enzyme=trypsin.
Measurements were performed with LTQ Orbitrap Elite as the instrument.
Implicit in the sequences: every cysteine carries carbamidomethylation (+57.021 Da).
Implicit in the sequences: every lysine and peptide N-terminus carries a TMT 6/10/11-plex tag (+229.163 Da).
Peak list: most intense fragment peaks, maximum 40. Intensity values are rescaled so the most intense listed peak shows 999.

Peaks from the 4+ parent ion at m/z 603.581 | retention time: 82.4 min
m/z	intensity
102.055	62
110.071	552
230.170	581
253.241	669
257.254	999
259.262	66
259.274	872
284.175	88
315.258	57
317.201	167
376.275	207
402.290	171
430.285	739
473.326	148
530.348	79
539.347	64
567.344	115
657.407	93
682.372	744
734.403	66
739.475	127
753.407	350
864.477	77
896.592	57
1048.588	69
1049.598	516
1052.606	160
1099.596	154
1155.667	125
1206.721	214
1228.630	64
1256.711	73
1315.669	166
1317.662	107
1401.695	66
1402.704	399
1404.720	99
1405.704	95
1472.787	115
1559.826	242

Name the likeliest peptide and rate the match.
SLHDAVSSETSGDYKK
Assignment confidence: 0.99

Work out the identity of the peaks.
102.055: E immonium; 110.071: H immonium; 230.170: intact tag; 284.175: b3++; 317.201: b1+; 376.275: y1+; 402.290: a2+; 430.285: b2+; 539.347: a3+; 567.344: b3+; 682.372: b4+; 753.407: b5+; 896.592: y3+; 1155.667: y6+; 1256.711: y7+; 1472.787: y9+; 1559.826: y10+